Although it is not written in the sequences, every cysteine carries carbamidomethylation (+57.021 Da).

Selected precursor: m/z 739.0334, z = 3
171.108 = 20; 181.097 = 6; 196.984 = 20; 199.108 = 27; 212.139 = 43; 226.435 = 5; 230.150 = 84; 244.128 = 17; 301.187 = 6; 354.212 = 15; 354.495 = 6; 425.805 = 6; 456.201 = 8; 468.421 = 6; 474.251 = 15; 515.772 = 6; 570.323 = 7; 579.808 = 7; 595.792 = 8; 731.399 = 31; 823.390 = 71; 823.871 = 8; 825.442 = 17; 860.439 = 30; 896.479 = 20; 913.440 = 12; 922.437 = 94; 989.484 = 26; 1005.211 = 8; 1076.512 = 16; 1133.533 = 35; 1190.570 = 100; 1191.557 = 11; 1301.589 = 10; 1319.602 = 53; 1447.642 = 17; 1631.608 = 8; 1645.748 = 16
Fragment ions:
* 474.251 = y4
* 731.399 = y6
* 860.439 = y7
* 989.484 = y8
* 1076.512 = y9
* 1133.533 = y10
* 1190.570 = y11
* 595.792 = y11++
* 1319.602 = y12
* 1447.642 = y14
* 1645.748 = y16
* 823.390 = y16++
* 922.437 = y18++
* 244.128 = b3
* 570.323 = b6
* 825.442 = b9
* 896.479 = b10
* 1301.589 = y12-H2O
* 913.440 = y18-H2O++
* 354.212 = b4-H2O
* 181.097 = internal PT-H2O
* 199.108 = internal PT
* 212.139 = internal TK-H2O
* 230.150 = internal TK
* 301.187 = internal ATK
Call: AATKPTPTGAEGGSEETRPTEK, probability 0.99
Modified residues: none | Chemical formula: C91H151N27O37 | Calculated monoisotopic mass: 2214.0764 Da | Error: +0.9 ppm | Explained intensity: 87% | Bonds covered: 13 of 21 | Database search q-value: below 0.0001 | Protein: Uncharacterized protein (SMACR_04020, A0A8S8ZQE1) | Position in protein: 369-390

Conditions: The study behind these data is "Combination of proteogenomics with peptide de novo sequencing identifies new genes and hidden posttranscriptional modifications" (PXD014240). Taxon: Sordaria macrospora. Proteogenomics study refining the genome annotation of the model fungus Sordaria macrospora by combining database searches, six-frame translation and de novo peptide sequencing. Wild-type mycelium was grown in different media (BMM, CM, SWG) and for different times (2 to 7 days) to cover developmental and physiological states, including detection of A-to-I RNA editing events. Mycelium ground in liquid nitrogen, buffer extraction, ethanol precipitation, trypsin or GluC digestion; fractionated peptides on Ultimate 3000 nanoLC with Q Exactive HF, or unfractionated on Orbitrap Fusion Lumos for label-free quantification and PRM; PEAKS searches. Sample details: strain: R19027 (wild type); genotype: wild type; genome: PRJNA391581; material: mycelium; time: 7 days; medium: BMM liquid medium; method: trypsin digestion, pH 8. The proteins were cleaved with trypsin.